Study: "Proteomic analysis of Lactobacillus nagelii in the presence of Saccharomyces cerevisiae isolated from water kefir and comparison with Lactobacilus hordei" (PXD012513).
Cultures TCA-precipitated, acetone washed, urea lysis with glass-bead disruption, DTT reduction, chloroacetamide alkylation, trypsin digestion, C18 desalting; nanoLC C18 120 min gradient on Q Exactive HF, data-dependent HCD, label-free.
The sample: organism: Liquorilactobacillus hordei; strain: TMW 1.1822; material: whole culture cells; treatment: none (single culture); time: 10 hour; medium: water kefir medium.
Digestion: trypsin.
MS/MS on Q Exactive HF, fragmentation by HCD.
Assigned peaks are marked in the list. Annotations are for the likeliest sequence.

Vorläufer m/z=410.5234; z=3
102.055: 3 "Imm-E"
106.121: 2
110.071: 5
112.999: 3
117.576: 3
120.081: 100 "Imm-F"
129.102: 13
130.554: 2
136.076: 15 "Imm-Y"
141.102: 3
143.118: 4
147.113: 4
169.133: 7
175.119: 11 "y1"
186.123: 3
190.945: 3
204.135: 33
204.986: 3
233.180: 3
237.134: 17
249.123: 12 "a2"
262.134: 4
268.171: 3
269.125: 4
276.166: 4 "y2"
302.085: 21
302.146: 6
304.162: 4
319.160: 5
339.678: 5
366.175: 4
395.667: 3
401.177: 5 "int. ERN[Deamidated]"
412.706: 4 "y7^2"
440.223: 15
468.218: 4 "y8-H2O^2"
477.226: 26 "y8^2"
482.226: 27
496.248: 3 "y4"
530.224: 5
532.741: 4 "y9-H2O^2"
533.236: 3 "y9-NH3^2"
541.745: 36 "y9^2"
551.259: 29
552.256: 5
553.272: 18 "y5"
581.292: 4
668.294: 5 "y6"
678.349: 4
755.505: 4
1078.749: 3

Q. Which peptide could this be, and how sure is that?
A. FEERN[Deamidated]GGYTR, 99%

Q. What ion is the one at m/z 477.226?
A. For m/z 477.226, the assignment is y8^2: the last 8 residues (ERNGGYTR), charge 2+.

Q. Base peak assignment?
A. The peak at m/z 120.081 belongs to Imm-F, i.e. the immonium ion of phenylalanine.

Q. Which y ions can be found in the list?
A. y1, y2, y4, y5, y6, y7, y8 and y9.